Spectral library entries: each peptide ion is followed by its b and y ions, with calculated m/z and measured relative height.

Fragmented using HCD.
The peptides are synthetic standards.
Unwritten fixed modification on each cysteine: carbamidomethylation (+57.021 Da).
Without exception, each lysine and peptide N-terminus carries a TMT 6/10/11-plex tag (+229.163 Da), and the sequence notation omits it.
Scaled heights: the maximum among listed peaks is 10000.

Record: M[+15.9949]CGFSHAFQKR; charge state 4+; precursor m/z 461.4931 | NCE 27
175.119; 700 "y1"
339.205; 3701 "y6+++"
368.215; 2900 "y7+++"
404.256; 2200 "y4++"
417.238; 700 "y8+++"
436.245; 300 "y9+++"
439.774; 8901 "y5++"
483.212; 300 "b6++"
489.589; 300 "y10+++"
508.304; 8501 "y6++"
518.731; 500 "b7++"
537.236; 300 "b2"
551.820; 10000 "y7++"
556.951; 600 "b10+++"
594.258; 2700 "b3"
625.354; 1801 "y8++"
653.865; 800 "y9++"
733.880; 400 "y10++"
741.326; 900 "b4"
828.358; 700 "b5"

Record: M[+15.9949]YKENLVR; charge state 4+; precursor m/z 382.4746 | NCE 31
175.119; 10000 "y1"
194.139; 200 "y3++"
274.187; 4299 "y2"
387.271; 4700 "y3"
449.267; 1700 "b3++"
494.311; 5298 "y6++"
501.314; 5000 "y4"
513.788; 900 "b4++"
540.269; 1100 "b2"
630.357; 4299 "y5"

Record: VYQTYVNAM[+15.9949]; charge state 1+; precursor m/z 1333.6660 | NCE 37
166.053; 400 "y1"
237.090; 300 "y2"
329.239; 8501 "b1"
351.133; 200 "y3"
492.302; 7100 "b2"
620.361; 10000 "b3"
721.408; 9399 "b4"
884.472; 5898 "b5"
983.540; 2700 "b6"
1097.583; 1500 "b7"
1168.620; 200 "b8"

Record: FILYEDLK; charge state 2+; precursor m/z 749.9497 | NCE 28
376.276; 3401 "y1"
377.239; 7202 "b1"
489.360; 9902 "y2"
490.323; 6499 "b2"
603.407; 6499 "b3"
604.387; 3501 "y3"
733.429; 3501 "y4"
766.470; 2600 "b4"
895.513; 2200 "b5"
896.493; 6401 "y5"
1009.577; 6401 "y6"
1010.540; 10000 "b6"
1122.661; 4199 "y7"
1123.624; 2700 "b7"

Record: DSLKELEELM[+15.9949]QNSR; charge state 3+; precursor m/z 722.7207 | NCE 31
175.119; 3833 "y1"
262.151; 1166 "y2"
345.197; 5000 "b1"
376.194; 833 "y3"
432.229; 1166 "b2"
451.789; 3501 "b4++"
504.252; 1500 "y4"
516.310; 9834 "b5++"
545.313; 833 "b3"
572.853; 6499 "b6++"
637.374; 10000 "b7++"
651.288; 833 "y5"
758.437; 7998 "b9++"
764.372; 1833 "y6"
811.424; 1166 "y11++"
831.955; 3501 "b10++"
867.966; 833 "y12++"
893.415; 2000 "y7"
895.984; 1833 "b11++"
911.483; 3000 "y13++"
953.006; 1166 "b12++"
996.522; 2500 "b13++"
1022.457; 1666 "y8"
1135.541; 1833 "y9"
1264.584; 833 "y10"